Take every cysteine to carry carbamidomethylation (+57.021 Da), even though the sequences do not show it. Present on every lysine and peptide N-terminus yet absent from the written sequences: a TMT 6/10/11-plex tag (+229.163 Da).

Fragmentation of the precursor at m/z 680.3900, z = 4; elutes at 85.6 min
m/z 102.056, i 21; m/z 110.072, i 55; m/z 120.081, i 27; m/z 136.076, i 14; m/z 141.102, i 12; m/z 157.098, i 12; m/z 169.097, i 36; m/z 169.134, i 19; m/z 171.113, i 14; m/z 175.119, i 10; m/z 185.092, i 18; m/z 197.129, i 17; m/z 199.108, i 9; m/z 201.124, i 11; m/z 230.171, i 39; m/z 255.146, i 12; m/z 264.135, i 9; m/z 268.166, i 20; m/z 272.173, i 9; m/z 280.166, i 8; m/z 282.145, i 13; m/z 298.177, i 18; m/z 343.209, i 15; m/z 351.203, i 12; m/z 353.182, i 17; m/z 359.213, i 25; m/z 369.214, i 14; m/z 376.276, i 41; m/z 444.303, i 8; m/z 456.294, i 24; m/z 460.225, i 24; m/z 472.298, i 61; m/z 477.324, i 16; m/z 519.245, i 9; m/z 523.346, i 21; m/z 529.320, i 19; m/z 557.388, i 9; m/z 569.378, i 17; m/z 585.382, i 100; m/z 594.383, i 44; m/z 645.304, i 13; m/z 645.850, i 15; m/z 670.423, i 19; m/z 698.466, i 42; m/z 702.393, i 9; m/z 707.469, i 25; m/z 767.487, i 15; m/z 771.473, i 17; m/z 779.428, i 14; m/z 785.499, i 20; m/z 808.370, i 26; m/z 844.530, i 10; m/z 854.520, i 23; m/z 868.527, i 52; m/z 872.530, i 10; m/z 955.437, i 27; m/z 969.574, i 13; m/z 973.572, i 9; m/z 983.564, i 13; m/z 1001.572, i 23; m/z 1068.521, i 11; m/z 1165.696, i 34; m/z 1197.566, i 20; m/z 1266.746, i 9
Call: ELILSSEPSPAVTPVTPTTLIAPR, 90%
Calculated monoisotopic mass: 2717.5418 Da | Precursor mass error: -4.0 ppm | Share of listed intensity explained: 67% | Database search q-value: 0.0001 | Order not fixed by the main ion series: P8-V12, P14-V15
Peak labels:
  102.056 immonium E
  141.102 internal PA-CO
  157.098 internal PS-CO
  169.097 internal PA
  169.134 internal PV-CO
  171.113 internal AV
  175.119 y1
  185.092 internal PS
  197.129 internal PV
  199.108 internal TP
  201.124 internal LS
  230.171 intact tag
  255.146 y2-NH3
  264.135 internal PSP-H2O
  268.166 internal PAV
  272.173 y2
  280.166 internal VTP-H2O
  282.145 internal PSP
  298.177 internal VTP
  343.209 y3
  353.182 internal PSPA
  359.213 b1
  369.214 internal PAVT
  444.303 a2
  456.294 y4
  472.298 b2
  557.388 a3
  569.378 y5
  585.382 b3
  670.423 y6
  698.466 b4
  767.487 b5-H2O
  771.473 y7
  785.499 b5
  844.530 a6
  854.520 b6-H2O
  868.527 y8
  872.530 b6
  969.574 y9
  973.572 a7
  983.564 b7-H2O
  1001.572 b7
  1165.696 y11
  1266.746 y12

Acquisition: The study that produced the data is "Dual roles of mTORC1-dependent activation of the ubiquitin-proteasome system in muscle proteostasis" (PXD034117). Species of origin: Mus musculus. Conditions of this sample: material: skeletal muscle. Cleavage enzyme: trypsin. Instrument | Q Exactive HF.